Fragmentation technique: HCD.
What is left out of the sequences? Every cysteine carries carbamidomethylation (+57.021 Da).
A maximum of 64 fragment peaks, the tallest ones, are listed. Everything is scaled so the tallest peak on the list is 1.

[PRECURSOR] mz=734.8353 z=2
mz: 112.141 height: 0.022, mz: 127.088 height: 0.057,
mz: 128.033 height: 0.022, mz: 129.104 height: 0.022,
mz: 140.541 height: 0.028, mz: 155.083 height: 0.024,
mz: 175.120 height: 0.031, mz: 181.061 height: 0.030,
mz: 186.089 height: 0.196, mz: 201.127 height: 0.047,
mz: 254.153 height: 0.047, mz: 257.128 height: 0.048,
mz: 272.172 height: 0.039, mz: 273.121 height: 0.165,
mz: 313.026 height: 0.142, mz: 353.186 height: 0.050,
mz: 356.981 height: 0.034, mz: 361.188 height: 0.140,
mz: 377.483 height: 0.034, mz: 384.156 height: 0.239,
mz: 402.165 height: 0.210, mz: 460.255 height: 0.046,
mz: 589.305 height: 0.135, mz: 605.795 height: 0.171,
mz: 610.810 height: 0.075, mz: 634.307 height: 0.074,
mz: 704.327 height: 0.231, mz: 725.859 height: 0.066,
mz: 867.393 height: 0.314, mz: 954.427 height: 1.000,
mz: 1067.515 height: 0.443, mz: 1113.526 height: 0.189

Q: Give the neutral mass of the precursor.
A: Taking the proton mass 1.00728 off the m/z and then multiplying by 2 gives 1467.656 Da.

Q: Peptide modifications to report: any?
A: No modification to report.

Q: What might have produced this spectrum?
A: ESGQISYDEVGER
Estimated confidence: 0.99

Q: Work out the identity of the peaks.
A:
  175.12 y(1)
  186.09 int. GQ
  201.13 int. IS
  273.12 int. SGQ
  361.19 y(3)
  384.16 b(4)-H2O
  402.17 b(4)
  460.26 y(4)
  589.31 y(5)
  704.33 y(6)
  867.39 y(7)
  954.43 y(8)
  1067.52 y(9)

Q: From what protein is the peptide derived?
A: Desmoplakin (DSP, P15924), residues 2237 to 2249.

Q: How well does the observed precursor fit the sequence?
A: Against the calculated m/z of 734.8312, the error is +5.6 ppm.

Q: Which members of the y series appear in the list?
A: y1, y3, y4, y5, y6, y7, y8 and y9.